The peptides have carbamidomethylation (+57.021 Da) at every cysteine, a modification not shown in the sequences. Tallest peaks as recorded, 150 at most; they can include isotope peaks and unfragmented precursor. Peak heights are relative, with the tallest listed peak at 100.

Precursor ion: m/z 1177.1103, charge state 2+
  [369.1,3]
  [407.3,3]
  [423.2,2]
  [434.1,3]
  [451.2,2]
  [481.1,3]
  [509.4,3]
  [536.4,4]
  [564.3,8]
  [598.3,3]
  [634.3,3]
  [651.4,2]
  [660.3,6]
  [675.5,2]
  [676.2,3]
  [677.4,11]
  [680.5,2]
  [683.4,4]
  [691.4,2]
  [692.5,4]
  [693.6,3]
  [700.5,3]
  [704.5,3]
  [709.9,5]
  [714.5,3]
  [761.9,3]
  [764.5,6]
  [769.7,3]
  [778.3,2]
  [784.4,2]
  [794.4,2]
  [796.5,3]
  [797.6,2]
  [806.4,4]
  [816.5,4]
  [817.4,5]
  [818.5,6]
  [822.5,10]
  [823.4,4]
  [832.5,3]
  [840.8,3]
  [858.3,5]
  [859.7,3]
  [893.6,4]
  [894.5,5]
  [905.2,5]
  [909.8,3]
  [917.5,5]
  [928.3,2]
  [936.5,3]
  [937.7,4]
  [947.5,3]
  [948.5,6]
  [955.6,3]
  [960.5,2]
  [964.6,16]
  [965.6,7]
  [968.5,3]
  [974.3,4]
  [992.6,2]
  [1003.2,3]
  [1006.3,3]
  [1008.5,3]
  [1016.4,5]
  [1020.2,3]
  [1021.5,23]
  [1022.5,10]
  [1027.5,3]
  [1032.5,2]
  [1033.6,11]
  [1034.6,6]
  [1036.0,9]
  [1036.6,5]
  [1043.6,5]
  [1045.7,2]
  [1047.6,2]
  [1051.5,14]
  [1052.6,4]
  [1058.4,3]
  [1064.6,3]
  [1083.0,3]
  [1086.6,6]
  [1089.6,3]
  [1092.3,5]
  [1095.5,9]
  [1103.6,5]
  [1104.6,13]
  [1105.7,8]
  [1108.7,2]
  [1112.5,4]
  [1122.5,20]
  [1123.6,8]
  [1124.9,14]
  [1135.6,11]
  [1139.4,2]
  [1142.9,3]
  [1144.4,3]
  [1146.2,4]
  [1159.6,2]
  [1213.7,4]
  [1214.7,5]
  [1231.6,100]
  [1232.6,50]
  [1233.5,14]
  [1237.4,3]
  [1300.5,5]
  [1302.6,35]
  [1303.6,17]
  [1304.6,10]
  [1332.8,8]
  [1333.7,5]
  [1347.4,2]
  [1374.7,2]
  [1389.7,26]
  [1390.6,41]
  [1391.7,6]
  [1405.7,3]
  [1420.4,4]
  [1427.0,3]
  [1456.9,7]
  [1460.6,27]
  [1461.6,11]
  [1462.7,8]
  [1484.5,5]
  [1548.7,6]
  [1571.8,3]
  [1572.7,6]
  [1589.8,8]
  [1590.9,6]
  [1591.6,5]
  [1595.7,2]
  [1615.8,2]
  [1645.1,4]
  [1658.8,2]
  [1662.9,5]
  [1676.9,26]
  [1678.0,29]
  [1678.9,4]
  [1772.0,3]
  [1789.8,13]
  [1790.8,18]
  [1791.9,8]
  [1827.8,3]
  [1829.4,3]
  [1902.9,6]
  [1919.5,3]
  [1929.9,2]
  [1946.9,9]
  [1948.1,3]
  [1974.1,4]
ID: PANPAILSEASAPISQDGNLYPK
Confidence: 0.99
PTMs: none
Formula: C104H165N27O35
Precursor error: +4.2 ppm
Termini: one end was not made by the enzyme
Identified fragments: 407.3 is y3, 634.3 is y5, 691.4 is y6, 806.4 is y7, 1021.5 is y9, 1231.6 is y11, 1302.6 is y12, 1389.7 is y13, 1460.6 is y14, 1589.8 is y15, 1676.9 is y16, 1789.8 is y17, 1902.9 is y18, 1036.0 is y20 2+, 451.2 is b5, 564.3 is b6, 677.4 is b7, 764.5 is b8, 893.6 is b9, 964.6 is b10, 1051.5 is b11, 1122.5 is b12, 1332.8 is b14, 1662.9 is b17, 1946.9 is b20, 917.5 is y8-NH3, 1571.8 is y15-H2O, 1572.7 is y15-NH3, 1658.8 is y16-H2O, 1772.0 is y17-H2O, 434.1 is b5-NH3, 660.3 is b7-NH3, 947.5 is b10-NH3, 1033.6 is b11-H2O, 1104.6 is b12-H2O, 1929.9 is b20-NH3, 423.2 is a5, 536.4 is a6, 936.5 is a10, 965.6 is b10 isotope, 1022.5 is y9 isotope, 1052.6 is b11 isotope, 1105.7 is b12-H2O isotope, 1123.6 is b12 isotope, 1232.6 is y11 isotope, 1303.6 is y12 isotope, 1333.7 is b14 isotope, 1461.6 is y14 isotope, 1590.9 is y15 isotope, 1678.0 is y16 isotope, 1948.1 is b20 isotope

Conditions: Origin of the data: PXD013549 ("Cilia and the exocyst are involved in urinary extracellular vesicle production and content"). Species: Canis lupus familiaris. Experimental condition: strain: MDCK; material: extracellular vesicles from conditioned medium; medium: MEM with 5% exosome-depleted FBS; extract: ultracentrifugation pellet, tryptic digest. Digestion of the proteins employed trypsin. Tandem mass spectra were obtained on LTQ Orbitrap Elite. Fragments were measured at unit resolution, so match them within 0.5 m/z.